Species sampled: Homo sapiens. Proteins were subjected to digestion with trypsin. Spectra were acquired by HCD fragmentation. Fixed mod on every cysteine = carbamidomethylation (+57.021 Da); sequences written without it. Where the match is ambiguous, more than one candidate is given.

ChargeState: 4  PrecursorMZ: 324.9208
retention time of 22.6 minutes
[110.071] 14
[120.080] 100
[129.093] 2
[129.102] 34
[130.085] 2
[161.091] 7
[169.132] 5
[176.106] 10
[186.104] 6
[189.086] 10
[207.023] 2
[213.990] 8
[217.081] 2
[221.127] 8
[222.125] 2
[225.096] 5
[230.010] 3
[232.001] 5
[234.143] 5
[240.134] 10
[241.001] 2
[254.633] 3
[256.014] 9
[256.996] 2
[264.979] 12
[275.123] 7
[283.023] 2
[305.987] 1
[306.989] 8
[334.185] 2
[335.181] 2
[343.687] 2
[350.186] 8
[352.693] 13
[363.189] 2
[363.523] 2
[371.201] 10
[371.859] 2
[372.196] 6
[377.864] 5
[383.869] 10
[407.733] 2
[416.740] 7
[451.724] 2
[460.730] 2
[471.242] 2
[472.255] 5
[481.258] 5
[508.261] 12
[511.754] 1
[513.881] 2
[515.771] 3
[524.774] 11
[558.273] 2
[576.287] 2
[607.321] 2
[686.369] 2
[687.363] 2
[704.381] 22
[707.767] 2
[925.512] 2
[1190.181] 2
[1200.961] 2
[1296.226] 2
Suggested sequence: FTSEKPVHHSK (high, 99%)
PTMs: none
Molecular formula: C58H89N17O17
Explained intensity: 73%
Cleavages seen: 9 of 10
Protein match: L-lactate dehydrogenase A-like 6B (LDHAL6B, Q9BYZ2)
Taxon: Homo sapiens
Observed mass: 1295.654 Da
Residues whose order the peaks leave open: S10-K11
Assignments:
  110.07 immonium H
  120.08 immonium F
  129.10 y1-H2O
  130.09 y1-NH3
  161.09 internal-TS-CO
  186.10 y3²⁺
  189.09 internal-TS
  217.08 internal-SE
  221.13 a2
  225.10 internal-HS
  234.14 y2
  254.63 y4²⁺
  275.12 internal-HH
  334.19 internal-PVH
  343.69 y6-H2O²⁺
  350.19 y9³⁺
  352.69 y6²⁺
  371.20 y3
  383.87 y10³⁺
  407.73 y7-H2O²⁺
  416.74 y7²⁺
  471.24 internal-PVHH
  472.26 y8-H2O²⁺
  481.26 y8²⁺
  508.26 y4
  515.77 y9-H2O²⁺
  524.77 y9²⁺
  558.27 internal-PVHHS
  607.32 y5
  686.37 y6-H2O
  704.38 y6